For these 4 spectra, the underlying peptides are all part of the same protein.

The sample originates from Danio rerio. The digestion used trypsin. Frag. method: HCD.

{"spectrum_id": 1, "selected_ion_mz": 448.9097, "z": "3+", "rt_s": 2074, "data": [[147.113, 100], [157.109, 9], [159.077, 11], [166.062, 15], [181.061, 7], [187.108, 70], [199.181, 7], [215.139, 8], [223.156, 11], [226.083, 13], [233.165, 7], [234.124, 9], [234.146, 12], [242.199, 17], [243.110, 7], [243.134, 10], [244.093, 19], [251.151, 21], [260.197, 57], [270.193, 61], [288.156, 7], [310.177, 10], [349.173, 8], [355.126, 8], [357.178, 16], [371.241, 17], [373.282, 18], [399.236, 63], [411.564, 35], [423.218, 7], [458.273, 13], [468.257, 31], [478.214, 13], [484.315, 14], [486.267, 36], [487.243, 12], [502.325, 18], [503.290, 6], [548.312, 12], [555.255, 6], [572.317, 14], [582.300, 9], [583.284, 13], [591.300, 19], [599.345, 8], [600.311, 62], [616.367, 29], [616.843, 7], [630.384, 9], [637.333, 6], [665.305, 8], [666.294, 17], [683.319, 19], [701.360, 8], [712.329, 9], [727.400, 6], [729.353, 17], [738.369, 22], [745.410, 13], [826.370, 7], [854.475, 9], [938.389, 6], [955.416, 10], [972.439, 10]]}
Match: RLESNENELLK
Match confidence: confident
Fragment assignments:
- 147.113: y1
- 260.197: y2
- 373.282: y3
- 502.325: y4
- 616.367: y5
- 745.410: y6
- 270.193: b2
- 399.236: b3
- 486.267: b4
- 600.311: b5
- 729.353: b6
- 972.439: b8
- 484.315: y4-H2O
- 599.345: y5-NH3
- 727.400: y6-H2O
- 468.257: b4-H2O
- 582.300: b5-H2O
- 583.284: b5-NH3
- 712.329: b6-NH3
- 826.370: b7-NH3
- 955.416: b8-NH3
- 478.214: b8-NH3^2+
- 591.300: b10-NH3^2+
- 242.199: a2
- 371.241: a3
- 458.273: a4
- 572.317: a5
- 701.360: a6
- 215.139: internal LE-CO
- 226.083: internal NE-H2O
- 243.134: internal LE
- 244.093: internal NE
- 357.178: internal NEL

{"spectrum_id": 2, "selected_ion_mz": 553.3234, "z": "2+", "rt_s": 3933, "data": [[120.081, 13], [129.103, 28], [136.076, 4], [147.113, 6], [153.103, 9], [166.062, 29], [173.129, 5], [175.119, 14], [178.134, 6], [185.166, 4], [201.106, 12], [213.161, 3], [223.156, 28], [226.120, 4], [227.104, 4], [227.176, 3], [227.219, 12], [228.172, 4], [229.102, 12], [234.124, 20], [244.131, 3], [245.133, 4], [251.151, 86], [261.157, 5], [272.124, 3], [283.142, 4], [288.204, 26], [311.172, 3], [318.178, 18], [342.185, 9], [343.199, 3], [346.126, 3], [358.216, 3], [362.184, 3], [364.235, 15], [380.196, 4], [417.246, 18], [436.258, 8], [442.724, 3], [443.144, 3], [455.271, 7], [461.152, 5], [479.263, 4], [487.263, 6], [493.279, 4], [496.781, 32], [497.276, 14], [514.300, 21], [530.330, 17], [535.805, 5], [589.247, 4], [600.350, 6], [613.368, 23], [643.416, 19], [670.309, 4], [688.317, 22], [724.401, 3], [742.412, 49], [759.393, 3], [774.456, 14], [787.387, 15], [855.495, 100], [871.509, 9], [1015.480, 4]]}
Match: LHLEVPELR
Match confidence: confident
Fragment assignments:
- 175.119: y1
- 288.204: y2
- 417.246: y3
- 514.300: y4
- 613.368: y5
- 742.412: y6
- 855.495: y7
- 496.781: y8^2+
- 251.151: b2
- 364.235: b3
- 493.279: b4
- 497.276: y4-NH3
- 724.401: y6-H2O
- 223.156: a2
- 227.104: internal PE
- 362.184: internal HLE-H2O
- 380.196: internal HLE
- 479.263: internal HLEV
Probable co-eluting peptide: VKDTEDVPMILVGNK (3+), giving y1 147.113, b2 228.172, y2 261.157, y3 318.178, b3 343.199, y5 530.330, y6 643.416, b6 688.317, y7 774.456, b7 787.387, y8 871.509, b9 1015.480

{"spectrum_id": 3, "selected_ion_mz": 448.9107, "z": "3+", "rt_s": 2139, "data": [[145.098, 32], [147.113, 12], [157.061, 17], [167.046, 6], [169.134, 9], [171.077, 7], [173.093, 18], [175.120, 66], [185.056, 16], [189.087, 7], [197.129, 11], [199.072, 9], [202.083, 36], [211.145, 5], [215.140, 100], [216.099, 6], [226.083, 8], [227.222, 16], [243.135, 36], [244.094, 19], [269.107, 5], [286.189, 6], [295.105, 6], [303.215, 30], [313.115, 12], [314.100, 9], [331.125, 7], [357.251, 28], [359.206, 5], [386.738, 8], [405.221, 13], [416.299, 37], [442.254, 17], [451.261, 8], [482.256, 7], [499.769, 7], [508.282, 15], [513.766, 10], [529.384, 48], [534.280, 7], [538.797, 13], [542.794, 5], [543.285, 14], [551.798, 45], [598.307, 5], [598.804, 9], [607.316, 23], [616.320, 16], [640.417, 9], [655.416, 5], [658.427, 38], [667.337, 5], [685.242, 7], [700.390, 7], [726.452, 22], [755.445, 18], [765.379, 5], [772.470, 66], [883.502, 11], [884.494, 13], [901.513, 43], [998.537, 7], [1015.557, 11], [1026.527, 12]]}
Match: LESNENELLKR
Match confidence: confident
Fragment assignments:
- 175.120: y1
- 303.215: y2
- 416.299: y3
- 529.384: y4
- 658.427: y5
- 772.470: y6
- 386.738: y6^2+
- 901.513: y7
- 451.261: y7^2+
- 1015.557: y8
- 508.282: y8^2+
- 551.798: y9^2+
- 616.320: y10^2+
- 243.135: b2
- 286.189: y2-NH3
- 640.417: y5-H2O
- 755.445: y6-NH3
- 883.502: y7-H2O
- 884.494: y7-NH3
- 442.254: y7-H2O^2+
- 998.537: y8-NH3
- 499.769: y8-NH3^2+
- 542.794: y9-H2O^2+
- 543.285: y9-NH3^2+
- 607.316: y10-H2O^2+
- 215.140: a2
- 202.083: internal SN
- 216.099: internal NE-CO
- 226.083: internal NE-H2O
- 244.094: internal NE
- 313.115: internal ESN-H2O
- 331.125: internal ESN

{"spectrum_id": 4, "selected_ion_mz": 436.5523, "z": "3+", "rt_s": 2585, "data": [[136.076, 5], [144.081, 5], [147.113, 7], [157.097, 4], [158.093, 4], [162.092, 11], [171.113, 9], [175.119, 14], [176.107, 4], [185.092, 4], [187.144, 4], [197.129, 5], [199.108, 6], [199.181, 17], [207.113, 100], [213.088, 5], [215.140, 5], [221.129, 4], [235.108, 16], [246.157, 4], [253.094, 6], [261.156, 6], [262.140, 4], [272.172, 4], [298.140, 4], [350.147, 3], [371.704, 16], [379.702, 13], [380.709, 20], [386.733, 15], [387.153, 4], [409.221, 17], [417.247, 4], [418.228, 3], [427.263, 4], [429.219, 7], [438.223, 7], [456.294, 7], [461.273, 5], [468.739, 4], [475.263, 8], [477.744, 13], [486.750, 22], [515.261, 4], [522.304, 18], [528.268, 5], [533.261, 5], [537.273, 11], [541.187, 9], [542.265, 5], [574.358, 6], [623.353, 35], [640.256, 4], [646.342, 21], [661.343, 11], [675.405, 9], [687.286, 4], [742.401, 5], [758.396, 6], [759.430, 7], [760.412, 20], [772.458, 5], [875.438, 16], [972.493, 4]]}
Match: SFTPDHTIYAR
Match confidence: confident
Fragment assignments:
- 175.119: y1
- 246.157: y2
- 409.221: y3
- 522.304: y4
- 623.353: y5
- 760.412: y6
- 380.709: y6^2+
- 875.438: y7
- 438.223: y7^2+
- 972.493: y8
- 486.750: y8^2+
- 537.273: y9^2+
- 235.108: b2
- 158.093: y1-NH3
- 742.401: y6-H2O
- 371.704: y6-H2O^2+
- 429.219: y7-H2O^2+
- 477.744: y8-H2O^2+
- 528.268: y9-H2O^2+
- 207.113: a2
- 171.113: internal TP-CO
- 185.092: internal PD-CO
- 187.144: internal TI-CO
- 197.129: internal TI-H2O
- 199.108: internal TP
- 213.088: internal PD
- 215.140: internal TI
- 253.094: internal DH
- 350.147: internal PDH
- 515.261: internal HTIY
- 136.076: imm. Y

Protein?
Caveolae-associated protein 1b (cavin1b, A6NA21).

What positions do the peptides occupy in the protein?
LHLEVPELR (9-17), RLESNENELLK (148-158), LESNENELLKR (149-159), SFTPDHTIYAR (349-359).

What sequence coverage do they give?
Of the 454 residues in the protein, the peptides cover 32, or 7%.